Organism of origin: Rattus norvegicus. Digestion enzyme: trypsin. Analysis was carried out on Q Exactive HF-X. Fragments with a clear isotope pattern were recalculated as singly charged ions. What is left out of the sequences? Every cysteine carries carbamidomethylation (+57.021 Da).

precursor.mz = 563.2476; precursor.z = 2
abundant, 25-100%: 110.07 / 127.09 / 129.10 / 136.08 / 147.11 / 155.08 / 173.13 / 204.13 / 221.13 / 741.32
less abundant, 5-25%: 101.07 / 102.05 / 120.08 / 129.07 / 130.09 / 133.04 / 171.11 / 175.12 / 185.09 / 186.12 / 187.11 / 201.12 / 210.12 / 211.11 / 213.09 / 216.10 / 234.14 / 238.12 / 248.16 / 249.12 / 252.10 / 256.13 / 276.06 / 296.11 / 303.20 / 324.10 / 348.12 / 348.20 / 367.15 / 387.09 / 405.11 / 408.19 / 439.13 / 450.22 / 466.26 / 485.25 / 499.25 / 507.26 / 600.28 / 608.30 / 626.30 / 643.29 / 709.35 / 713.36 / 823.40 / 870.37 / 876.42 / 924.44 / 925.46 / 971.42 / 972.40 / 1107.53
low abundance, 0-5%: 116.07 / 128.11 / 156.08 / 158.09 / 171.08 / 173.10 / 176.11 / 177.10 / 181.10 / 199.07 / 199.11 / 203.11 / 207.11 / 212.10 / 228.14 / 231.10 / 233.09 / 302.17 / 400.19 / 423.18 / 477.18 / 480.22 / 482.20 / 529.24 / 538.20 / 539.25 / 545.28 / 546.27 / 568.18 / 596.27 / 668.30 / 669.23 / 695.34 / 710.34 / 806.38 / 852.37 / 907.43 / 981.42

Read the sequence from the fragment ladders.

Neutral mass 1124.481 Da (precursor m/z 563.2476, 2+).

The y ladder begins at 19.018 (water plus a proton) and is read from the C-terminus:
y1 147.11: +128.09 = K
y2 204.13: +57.02 = G
y3 303.20: +99.07 = V
y4 466.26: +163.06 = Y
y5 626.30: +160.04 = C(+57.02)
y6 741.32: +115.02 = D
y7 870.37: +129.05 = E
y8 971.42: +101.05 = T
Going from the last y ion to the whole peptide (MH+): 154.07 = a gap (could be G + P, in either order)

b ladder (N-terminus first), start = proton (1.007):
b2 155.08: +154.07 = a gap (could be G + P, in either order)
b3 256.13: +101.05 = T

Combined: <154.07>TEDCYVGK. These steps give only the mass of each gap.

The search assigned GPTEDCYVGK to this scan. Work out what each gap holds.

154.07 = GP (calculated 154.074)
The peptide's calculated mass is 1124.481 Da.

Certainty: confident
Assignments: 147.11: y1 +K, 204.13: y2 +G, 303.20: y3 +V, 466.26: y4 +Y, 626.30: y5 +C, 741.32: y6 +D, 870.37: y7 +E, 971.42: y8 +T, 155.08: b2 +GP, 256.13: b3 +T, 129.10: y1-H2O, 130.09: y1-NH3, 186.12: y2-H2O, 187.11: y2-NH3, 852.37: y7-H2O, 238.12: b3-H2O, 127.09: a2, 228.14: a3, 405.11: int EDC, 102.05: imm E, 133.04: imm C(cam), 136.08: imm Y